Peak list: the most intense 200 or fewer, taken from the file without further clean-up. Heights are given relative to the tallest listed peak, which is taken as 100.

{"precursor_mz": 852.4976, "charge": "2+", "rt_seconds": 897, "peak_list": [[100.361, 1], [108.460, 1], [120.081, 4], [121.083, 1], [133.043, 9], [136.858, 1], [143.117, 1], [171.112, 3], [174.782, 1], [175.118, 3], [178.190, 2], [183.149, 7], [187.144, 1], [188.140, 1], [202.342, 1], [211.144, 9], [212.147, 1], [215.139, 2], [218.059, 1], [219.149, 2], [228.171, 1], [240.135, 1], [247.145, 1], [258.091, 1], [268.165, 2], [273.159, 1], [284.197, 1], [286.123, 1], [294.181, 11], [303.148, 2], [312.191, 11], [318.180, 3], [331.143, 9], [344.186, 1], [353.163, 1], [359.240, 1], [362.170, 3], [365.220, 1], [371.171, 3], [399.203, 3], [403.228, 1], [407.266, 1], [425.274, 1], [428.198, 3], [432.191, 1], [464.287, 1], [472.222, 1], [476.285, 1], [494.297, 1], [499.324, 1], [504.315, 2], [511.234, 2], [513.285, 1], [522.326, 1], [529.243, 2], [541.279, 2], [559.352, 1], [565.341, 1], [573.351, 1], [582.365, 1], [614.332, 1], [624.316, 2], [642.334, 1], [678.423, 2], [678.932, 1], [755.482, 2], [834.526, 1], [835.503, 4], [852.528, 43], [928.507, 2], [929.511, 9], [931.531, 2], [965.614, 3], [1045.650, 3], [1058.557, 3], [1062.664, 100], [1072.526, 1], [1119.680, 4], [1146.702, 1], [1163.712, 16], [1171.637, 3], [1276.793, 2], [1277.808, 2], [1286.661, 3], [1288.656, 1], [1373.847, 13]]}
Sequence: IGC[Carbamidomethyl]PLTPLPPVSIAIR
Certainty: confident
Modifications: carbamidomethylation on C3 | Molecular formula: C78H134N20O20S | Theoretical neutral mass: 1702.9804 Da | Bond coverage: 10 of 15 | Precursor neutral mass: 1702.981 Da
Assignments: 175.118 y1, 359.240 y3, 559.352 y5, 755.482 y7, 965.614 y9, 1062.664 y10, 1163.712 y11, 582.365 y11^2, 1276.793 y12, 1373.847 y13, 171.112 b2, 331.143 b3, 428.198 b4, 541.279 b5, 642.334 b6, 834.526 y8-18, 835.503 y8-17, 1045.650 y10-17, 1146.702 y11-17, 573.351 y11-18^2, 678.423 y13-18^2, 624.316 b6-18, 143.117 a2, 303.148 a3, 513.285 a5, 614.332 a6, 183.149 int PL-28, 187.144 int LT-28, 211.144 int PL, 215.139 int LT, 218.059 int GC[Carbamidomethyl], 258.091 int C[Carbamidomethyl]P, 294.181 int PPV, 312.191 int PLT, 371.171 int C[Carbamidomethyl]PL, 407.266 int LPPV, 425.274 int LTPL, 472.222 int C[Carbamidomethyl]PLT, 494.297 int PPVSI, 504.315 int PLPPV, 522.326 int PLTPL, 133.043 immonium C(cam), 212.147 int PL isotope, 1277.808 y12 isotope

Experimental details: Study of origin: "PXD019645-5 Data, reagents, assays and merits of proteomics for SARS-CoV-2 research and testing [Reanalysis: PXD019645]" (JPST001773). Digest: trypsin. The mass spectrometer was Orbitrap Fusion Lumos.